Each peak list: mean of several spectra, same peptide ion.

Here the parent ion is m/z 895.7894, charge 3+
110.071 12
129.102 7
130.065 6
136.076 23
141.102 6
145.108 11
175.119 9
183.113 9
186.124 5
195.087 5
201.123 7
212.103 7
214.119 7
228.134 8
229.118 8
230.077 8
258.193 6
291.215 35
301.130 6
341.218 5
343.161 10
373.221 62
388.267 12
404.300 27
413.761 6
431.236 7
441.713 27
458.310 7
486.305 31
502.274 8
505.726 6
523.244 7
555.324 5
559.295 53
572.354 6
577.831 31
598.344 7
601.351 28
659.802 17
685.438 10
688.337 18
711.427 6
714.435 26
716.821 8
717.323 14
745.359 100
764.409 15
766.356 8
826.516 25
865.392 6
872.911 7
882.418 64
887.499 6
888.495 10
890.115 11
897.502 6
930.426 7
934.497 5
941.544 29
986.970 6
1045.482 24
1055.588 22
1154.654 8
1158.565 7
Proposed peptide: [iTRAQ4plex]-LDINLLDNVVNC[Carbamidomethyl]LYHGEGAQQR
How sure: very strong
Lower-ranked matches: none in contention
Mods: an iTRAQ 4-plex tag on the N-terminus and carbamidomethylation on C12 | Chemical formula: C112[13C]3H185N34[15N]O37S | Matched intensity: 72% | Cleavages seen: 19 of 21
Fragment matches:
y7	745.359
y8	882.418
b2	373.221
y5	559.295
b3	486.305
b7	941.544
y8(2+)	441.713
b6	826.516
y9	1045.482
imm(Y)	136.076
b8	1055.588
y6	688.337
y11(2+)	659.802
y12(2+) 13C	717.323
imm(H)	110.071
whole tag	145.108
p-17(3+)	890.115
internal DIN	343.161
y1	175.119
y12(2+)	716.821
internal DI	229.118
b9	1154.654
y13(2+)	766.356
internal DN	230.077
internal IN	228.134
y4	502.274
y16(2+)	930.426
internal DI-28	201.123
y10	1158.565
y15(2+)	872.911
y3	431.236
internal NV	214.119
a3	458.310
y9(2+)	523.244
b1	258.193
y8-17	865.392
internal YH	301.130
y17(2+)	986.970
internal HG	195.087
internal NV-28	186.124
internal INL	341.218

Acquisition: The sample was sourced from Plasmodium falciparum. Method used for fragmentation: HCD.